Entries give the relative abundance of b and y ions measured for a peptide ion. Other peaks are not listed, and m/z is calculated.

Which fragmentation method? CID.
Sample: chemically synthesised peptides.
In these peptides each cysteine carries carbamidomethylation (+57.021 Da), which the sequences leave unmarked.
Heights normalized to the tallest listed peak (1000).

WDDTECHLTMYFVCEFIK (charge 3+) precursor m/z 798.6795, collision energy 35
  260.20|80 y2
  302.11|100 b2
  348.67|30 y5(2+)
  407.27|100 y3
  417.14|40 b3
  471.74|100 y7(2+)
  472.66|70 b7(2+)
  518.19|70 b4
  529.21|90 b8(2+)
  536.31|210 y4
  553.27|160 y8(2+)
  579.73|140 b9(2+)
  618.79|50 y9(2+)
  645.25|170 b10(2+)
  647.23|40 b5
  669.32|60 y10(2+)
  696.34|840 y5
  725.86|80 y11(2+)
  726.78|220 b11(2+)
  807.26|20 b6
  849.85|140 b13(2+)
  874.40|190 y13(2+)
  929.87|80 b14(2+)
  938.93|70 y14(2+)
  942.48|910 y7
  944.32|170 b7
  989.45|290 y15(2+)
  994.39|90 b15(2+)
  1046.96|1000 y16(2+)
  1057.40|60 b8
  1067.92|180 b16(2+)
  1104.48|490 y17(2+)
  1105.54|680 y8
  1124.46|350 b17(2+)
  1158.45|80 b9
  1236.58|170 y9
  1289.49|80 b10
  1337.63|120 y10
  1450.71|50 y11
  1452.56|70 b11
  1599.62|30 b12

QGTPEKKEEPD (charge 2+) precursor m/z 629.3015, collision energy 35
  231.10|550 y2
  287.14|30 b3
  360.14|20 y3
  486.24|100 y8(2+)
  489.18|20 y4
  513.23|50 b5
  514.26|420 b9(2+)
  536.76|10 y9(2+)
  562.78|130 b10(2+)
  617.28|140 y5
  641.33|20 b6
  745.37|190 y6
  769.42|100 b7
  898.46|90 b8
  971.47|190 y8
  1027.51|1000 b9

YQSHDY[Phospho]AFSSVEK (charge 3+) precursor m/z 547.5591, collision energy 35
  231.63|10 y4(2+)
  258.61|40 b4(2+)
  275.15|40 y5(2+)
  276.16|60 y2
  292.13|120 b2
  316.13|70 b5(2+)
  348.68|80 y6(2+)
  375.22|40 y3
  384.20|10 y7(2+)
  437.64|70 b6(2+)
  462.26|120 y4
  473.16|130 b7(2+)
  505.72|20 y8(2+)
  516.22|40 b4
  563.23|20 y9(2+)
  590.21|20 b9(2+)
  631.25|50 b5
  675.27|1000 y11(2+)
  696.36|250 y6
  739.30|20 y12(2+)
  747.78|30 b12(2+)
  767.39|70 y7
  874.28|10 b6
  945.31|120 b7
  1010.42|10 y8
  1092.38|20 b8
  1125.45|20 y9

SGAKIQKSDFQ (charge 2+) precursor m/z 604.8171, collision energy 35
  216.10|62 b3
  229.14|25 b5(2+)
  294.14|400 y2
  344.19|288 b4
  357.22|38 b7(2+)
  376.68|25 y6(2+)
  400.73|25 b8(2+)
  409.17|75 y3
  433.22|38 y7(2+)
  457.28|763 b5
  458.25|288 b9(2+)
  496.20|200 y4
  497.27|688 y8(2+)
  531.78|1000 b10(2+)
  532.79|500 y9(2+)
  561.30|250 y10(2+)
  585.34|525 b6
  624.30|500 y5
  713.43|262 b7
  752.36|600 y6
  800.46|225 b8
  865.44|900 y7
  915.49|638 b9
  993.54|50 y8
  1062.56|888 b10
  1064.57|288 y9